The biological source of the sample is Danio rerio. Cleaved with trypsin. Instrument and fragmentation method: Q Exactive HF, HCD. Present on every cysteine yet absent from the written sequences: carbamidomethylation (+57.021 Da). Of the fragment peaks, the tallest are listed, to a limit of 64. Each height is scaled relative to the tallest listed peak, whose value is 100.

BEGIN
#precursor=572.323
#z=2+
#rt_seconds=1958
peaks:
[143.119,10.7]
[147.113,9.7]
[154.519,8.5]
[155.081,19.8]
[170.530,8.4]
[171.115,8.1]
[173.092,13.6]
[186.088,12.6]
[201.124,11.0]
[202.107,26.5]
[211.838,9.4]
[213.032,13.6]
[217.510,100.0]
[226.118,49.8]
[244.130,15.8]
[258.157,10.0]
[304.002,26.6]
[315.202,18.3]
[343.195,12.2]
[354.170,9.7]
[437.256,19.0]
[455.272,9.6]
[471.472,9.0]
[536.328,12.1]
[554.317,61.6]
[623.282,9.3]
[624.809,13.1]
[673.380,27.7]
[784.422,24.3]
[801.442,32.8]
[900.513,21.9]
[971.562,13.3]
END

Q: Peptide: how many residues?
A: Peptide length = 11 residues.

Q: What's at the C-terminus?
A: Lysine, i.e. K.

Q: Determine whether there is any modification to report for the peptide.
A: No modification to report.

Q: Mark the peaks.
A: 147.11: y1 +K, 673.38: y6, 801.44: y7 +Q, 900.51: y8 +V, 971.56: y9 +A, 173.09: b2 +AT, 244.13: b3 +A, 343.20: b4 +V, 784.42: y7-NH3, 155.08: b2-H2O, 226.12: b3-H2O, 315.20: a4

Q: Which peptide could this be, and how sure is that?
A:
1. ATAVQTPLSQK: 0.99